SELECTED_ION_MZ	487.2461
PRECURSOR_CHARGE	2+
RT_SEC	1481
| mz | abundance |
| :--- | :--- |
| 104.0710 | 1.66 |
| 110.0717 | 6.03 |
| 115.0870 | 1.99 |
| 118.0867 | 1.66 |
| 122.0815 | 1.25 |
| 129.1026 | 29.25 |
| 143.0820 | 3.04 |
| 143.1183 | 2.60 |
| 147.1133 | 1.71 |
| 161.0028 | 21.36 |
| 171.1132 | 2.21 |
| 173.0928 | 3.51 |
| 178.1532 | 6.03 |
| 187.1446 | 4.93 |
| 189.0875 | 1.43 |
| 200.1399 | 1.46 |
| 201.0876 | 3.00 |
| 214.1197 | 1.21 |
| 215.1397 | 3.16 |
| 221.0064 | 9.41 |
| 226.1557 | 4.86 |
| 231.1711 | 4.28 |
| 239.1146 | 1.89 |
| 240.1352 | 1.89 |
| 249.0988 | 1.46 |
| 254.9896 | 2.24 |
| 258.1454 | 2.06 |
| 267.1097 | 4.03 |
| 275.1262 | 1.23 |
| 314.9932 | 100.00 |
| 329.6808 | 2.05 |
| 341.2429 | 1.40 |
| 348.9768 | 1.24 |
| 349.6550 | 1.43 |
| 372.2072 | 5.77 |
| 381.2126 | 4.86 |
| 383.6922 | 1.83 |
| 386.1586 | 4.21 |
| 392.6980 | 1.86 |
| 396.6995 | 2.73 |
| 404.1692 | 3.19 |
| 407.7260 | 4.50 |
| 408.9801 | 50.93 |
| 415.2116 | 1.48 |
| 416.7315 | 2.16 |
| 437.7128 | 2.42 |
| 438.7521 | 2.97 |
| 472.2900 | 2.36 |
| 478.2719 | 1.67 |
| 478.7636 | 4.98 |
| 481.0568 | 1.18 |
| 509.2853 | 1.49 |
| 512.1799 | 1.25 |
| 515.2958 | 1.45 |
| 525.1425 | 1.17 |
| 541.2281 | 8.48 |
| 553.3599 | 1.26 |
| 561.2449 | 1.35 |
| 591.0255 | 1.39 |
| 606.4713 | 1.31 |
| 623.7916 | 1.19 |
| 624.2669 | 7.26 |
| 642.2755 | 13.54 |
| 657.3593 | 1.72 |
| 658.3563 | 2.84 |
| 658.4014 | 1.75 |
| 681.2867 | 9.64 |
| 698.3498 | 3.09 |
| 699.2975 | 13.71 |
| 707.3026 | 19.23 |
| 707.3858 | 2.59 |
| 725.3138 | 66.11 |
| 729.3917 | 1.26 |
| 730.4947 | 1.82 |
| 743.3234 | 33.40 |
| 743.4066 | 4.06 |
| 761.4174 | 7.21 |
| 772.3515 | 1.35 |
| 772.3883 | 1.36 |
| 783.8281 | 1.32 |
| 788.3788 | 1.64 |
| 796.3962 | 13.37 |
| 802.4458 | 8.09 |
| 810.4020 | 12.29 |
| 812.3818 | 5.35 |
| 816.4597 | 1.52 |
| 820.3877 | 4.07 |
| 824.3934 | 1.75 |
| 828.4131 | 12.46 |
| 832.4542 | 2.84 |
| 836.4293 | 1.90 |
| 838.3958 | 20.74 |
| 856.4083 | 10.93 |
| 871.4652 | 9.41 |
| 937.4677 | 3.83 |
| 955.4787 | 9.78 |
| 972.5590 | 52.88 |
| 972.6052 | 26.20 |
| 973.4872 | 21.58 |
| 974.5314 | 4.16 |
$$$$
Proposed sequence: HEHHTTIV
Est. probability: 99%
Monoisotopic mass: 972.4777 Da
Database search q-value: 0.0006
Protein match: Dual specificity protein kinase CLK3 (CLK3, P49761)
Species: Homo sapiens
Measured neutral mass: 972.478 Da
Ion assignments: 725.3138 is b6-18; 743.3234 is b6; 973.4872 is precursor; 838.3958 is b7-18; 642.2755 is b5; 828.4131 is a7; 856.4083 is b7; 541.2281 is b4; 624.2669 is b5-18; 110.0717 is immonium H; 231.1711 is y2; 386.1586 is b3-18; 267.1097 is b2; 404.1692 is b3; 707.3858 is y6; 836.4293 is y7; 239.1146 is a2; 118.0867 is y1; 249.0988 is b2-18

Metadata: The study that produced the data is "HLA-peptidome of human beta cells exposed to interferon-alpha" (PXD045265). Sample origin: Homo sapiens. Conditions of this sample: strain: ECN90 beta-cell line; material: pancreatic beta cells; treatment: interferon-alpha; fraction: odd HPLC fractions pool. No protease step here; the peptides were measured undigested. Data acquired on Q Exactive HF.